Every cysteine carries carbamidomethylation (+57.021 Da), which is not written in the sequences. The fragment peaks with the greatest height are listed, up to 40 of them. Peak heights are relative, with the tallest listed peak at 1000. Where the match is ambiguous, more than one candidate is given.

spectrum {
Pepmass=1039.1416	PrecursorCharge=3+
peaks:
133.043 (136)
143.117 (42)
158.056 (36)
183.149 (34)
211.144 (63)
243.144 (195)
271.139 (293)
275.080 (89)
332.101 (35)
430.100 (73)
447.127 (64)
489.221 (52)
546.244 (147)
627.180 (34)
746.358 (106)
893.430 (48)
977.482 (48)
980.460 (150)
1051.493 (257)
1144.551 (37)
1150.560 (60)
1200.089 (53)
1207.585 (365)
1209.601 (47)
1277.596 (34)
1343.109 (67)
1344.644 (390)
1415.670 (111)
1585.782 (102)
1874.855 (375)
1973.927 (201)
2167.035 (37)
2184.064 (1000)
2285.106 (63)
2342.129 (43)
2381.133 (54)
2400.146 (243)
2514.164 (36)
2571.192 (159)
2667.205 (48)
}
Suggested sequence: (+43.01)-GGICNGDGGTPLVCEGLAHGVASFSLGPCGR (fair, 75%)
Precursor neutral mass: 3114.403 Da
Identified fragments: 489.221 = y4, 546.244 = y5, 746.358 = y7, 893.430 = y8, 980.460 = y9, 1051.493 = y10, 1150.560 = y11, 1207.585 = y12, 1344.644 = y13, 1415.670 = y14, 1585.782 = y16, 1874.855 = y18, 1973.927 = y19, 2184.064 = y21, 2285.106 = y22, 2342.129 = y23, 1200.089 = y24^2, 2514.164 = y25, 2571.192 = y26, 1343.109 = y27^2, 158.056 = b2, 271.139 = b3, 2167.035 = y21-17, 2381.133 = y24-18, 1277.596 = y26-17^2, 2667.205 = y27-18, 243.144 = a3, 183.149 = int. PL-28, 211.144 = int. PL, 275.080 = int. CN, 332.101 = int. CNG, 447.127 = int. CNGD, 133.043 = Imm-C(cam)

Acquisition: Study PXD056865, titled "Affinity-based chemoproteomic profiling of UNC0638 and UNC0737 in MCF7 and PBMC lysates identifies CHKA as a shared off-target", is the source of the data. Sample organism: Homo sapiens. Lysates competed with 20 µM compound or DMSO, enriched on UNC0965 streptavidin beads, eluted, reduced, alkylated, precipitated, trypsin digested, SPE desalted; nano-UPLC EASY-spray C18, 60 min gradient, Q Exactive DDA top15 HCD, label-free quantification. Recorded for this sample: strain: peripheral blood mononuclear cells; material: whole cell lysate; extract: affinity pull-down on immobilised UNC0965 (biotinylated UNC0638). Digestion enzyme: trypsin. Instrument of acquisition: Q Exactive. These are deconvoluted peaks, so an ion of higher charge, the precursor included, can appear at its 1+ m/z.